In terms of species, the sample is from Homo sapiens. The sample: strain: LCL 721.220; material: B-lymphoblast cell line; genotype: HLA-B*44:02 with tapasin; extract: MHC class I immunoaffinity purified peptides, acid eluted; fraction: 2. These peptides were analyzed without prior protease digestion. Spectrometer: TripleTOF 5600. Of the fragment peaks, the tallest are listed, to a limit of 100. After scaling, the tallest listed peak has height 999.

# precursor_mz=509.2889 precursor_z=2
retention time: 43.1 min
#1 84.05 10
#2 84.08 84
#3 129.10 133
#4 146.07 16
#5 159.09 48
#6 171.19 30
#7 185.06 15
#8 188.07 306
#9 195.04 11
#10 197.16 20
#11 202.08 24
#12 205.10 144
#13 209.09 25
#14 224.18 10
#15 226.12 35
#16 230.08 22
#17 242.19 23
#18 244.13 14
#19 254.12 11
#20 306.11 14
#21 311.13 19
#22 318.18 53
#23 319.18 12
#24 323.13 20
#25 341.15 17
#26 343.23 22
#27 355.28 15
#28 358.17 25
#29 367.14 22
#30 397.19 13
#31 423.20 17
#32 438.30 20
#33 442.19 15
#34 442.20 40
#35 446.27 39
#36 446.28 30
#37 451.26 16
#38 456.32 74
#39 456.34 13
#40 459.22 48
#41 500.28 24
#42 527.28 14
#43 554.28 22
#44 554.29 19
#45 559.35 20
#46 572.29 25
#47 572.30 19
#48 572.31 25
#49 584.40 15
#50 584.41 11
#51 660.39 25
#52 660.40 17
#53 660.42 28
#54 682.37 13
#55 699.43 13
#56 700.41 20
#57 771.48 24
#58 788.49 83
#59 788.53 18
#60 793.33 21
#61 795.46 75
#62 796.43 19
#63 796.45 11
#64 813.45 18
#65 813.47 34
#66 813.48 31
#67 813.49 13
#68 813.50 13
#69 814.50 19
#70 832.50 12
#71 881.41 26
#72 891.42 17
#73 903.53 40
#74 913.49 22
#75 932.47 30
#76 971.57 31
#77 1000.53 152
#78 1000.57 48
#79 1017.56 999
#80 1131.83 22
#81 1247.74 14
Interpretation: NDKTIKLW - secure
PTMs: none | Elemental formula: C47H76N12O13 | Theoretical neutral mass: 1016.5655 Da | Intensity explained: 18% | Backbone bonds with an ion: 7 of 7 | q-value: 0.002 | Precursor neutral mass: 1016.563 Da | Stretches of unproven order: none
Peaks accounted for: Imm-W = 159.09, a2 = 202.08, y1 = 205.10, b2 = 230.08, y2 = 318.18, b3-NH3 = 341.15, b3 = 358.17, b4-NH3 = 442.19, y3 = 446.27, b4 = 459.22, prec-H2O 2+ = 500.28, b5-H2O = 554.29, y4 = 559.35, b5 = 572.30, y5 = 660.40, b6 = 700.41, y6-NH3 = 771.48, b7-NH3 = 796.45, b7 = 813.48, y7 = 903.53